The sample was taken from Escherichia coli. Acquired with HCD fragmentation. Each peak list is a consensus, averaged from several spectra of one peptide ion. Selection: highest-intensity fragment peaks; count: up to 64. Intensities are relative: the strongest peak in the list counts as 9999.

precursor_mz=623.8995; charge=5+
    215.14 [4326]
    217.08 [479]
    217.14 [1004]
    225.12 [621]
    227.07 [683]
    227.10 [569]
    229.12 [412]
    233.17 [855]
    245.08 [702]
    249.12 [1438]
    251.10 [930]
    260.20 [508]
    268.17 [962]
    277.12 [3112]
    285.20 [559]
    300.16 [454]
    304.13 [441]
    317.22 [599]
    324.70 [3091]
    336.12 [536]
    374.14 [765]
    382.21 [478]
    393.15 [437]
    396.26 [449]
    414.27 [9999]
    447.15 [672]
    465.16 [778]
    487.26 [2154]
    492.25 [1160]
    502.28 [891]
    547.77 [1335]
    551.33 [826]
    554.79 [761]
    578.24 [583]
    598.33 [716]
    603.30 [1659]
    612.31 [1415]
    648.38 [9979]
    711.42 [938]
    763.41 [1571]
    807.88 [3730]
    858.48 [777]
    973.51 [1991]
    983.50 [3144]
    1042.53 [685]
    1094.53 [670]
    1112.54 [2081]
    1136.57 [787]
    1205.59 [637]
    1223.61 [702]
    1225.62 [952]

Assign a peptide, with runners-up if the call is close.
RKPESIFDYSFEDFEIEGYDPHPGIK
Posterior probability: 99%

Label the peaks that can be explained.
y4 414.27
y6 648.38
b13++ 807.88
y9 983.50
internal FE 277.12
y6++ 324.70
b8++ 487.26
y10 1112.54
b8 973.51
b10-H2O++ 603.30
y7 763.41
internal FE-CO 249.12
b10++ 612.31
y10-H2O++ 547.77
y9++ 492.25
internal PGI 268.17
y11 1225.62
b6 711.42
internal YS 251.10
internal PHPGI 502.28
y5 551.33
b9 1136.57
internal EGYD 465.16
b7 858.48
b5 598.33
internal ED 245.08
b10 1223.61
internal ED-H2O 227.07
y10-H2O 1094.53
b10-H2O 1205.59
y3 317.22
internal PE 227.10
b2 285.20
internal GYD 336.12
y2 260.20
internal ES 217.08
y7++ 382.21
internal IEG 300.16
y4-H2O 396.26

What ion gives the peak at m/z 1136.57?
That peak, m/z 1136.57, is b9: the first 9 residues (RKPESIFDY), charge 1+.

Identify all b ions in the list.
b2, b5, b6, b7, b8, b9, b10 and b13.